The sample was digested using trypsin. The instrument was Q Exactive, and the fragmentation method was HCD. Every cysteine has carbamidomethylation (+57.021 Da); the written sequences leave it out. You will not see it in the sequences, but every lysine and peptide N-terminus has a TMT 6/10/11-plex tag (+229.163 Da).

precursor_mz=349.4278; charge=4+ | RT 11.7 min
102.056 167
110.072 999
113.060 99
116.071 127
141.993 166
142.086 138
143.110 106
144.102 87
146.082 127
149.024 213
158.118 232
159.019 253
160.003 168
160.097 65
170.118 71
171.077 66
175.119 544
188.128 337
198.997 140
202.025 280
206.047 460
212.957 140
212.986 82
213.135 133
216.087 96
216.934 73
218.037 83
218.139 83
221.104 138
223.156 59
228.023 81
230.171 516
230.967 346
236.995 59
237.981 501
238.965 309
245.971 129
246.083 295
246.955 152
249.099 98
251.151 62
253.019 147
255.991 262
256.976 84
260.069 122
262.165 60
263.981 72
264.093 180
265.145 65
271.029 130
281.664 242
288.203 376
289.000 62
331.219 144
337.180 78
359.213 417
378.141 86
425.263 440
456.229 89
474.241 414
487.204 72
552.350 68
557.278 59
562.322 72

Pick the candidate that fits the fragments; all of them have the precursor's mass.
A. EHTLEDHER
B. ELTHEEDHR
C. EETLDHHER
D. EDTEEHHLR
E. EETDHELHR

The answer is D. The b and y ion matches total 2 for A, 2 for B, 2 for C, 8 for D and 4 for E.

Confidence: 99%
Peak assignments: 102.056 imm E, 110.072 imm H, 175.119 y1, 213.135 y3²⁺, 230.171 cleaved tag, 281.664 y4²⁺, 288.203 y2, 331.219 a1, 337.180 y5-H2O²⁺, 359.213 b1, 425.263 y3, 456.229 b2-H2O, 474.241 b2, 557.278 b3-H2O, 562.322 y4